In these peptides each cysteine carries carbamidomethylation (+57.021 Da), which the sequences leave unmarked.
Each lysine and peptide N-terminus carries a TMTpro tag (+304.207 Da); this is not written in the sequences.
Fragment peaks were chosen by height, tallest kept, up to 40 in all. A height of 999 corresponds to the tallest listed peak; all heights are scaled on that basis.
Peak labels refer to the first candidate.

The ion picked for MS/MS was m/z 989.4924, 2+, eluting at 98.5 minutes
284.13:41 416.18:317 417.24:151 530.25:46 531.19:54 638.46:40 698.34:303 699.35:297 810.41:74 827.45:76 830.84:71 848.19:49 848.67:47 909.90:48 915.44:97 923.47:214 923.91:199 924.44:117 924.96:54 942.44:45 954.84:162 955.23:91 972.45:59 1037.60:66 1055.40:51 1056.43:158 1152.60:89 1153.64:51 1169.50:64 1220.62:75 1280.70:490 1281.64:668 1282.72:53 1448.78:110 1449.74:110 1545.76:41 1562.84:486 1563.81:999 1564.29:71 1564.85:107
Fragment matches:
y3+ 416.18
y4+ 530.25
y6+ 698.34
y9+ 1055.40
b2+ 638.46
b4+ 810.41
b5+ 923.47
b6+ 1037.60
b7+ 1152.60
b8+ 1280.70
b10+ 1448.78
b11+ 1562.84
b11-NH3+ 1545.76
b7+ M+1 1153.64
b10+ M+1 1449.74
Sequences that fit: {"FWTAINDQPANPWN": "very high, 99%"}
Calculated monoisotopic mass: 1976.9706 Da; Intensity explained: 39%; Source protein: Flagellar hook-length control protein FliK (KY5_7610, A0A291QM47); Protein's organism: Streptomyces formicae; Order not fixed by the main ion series: F1-W2, T3-A4, P9-A10, P12-N14

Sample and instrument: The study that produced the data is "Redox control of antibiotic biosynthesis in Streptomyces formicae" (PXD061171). The sample comes from Streptomyces formicae. Sample details: material: whole-cell biomass; medium: SFM agar; time: 5 days growth. The proteins underwent trypsin digestion. Measured on Orbitrap Eclipse (CID). Low-resolution MS/MS; allow 0.5 m/z on fragment masses.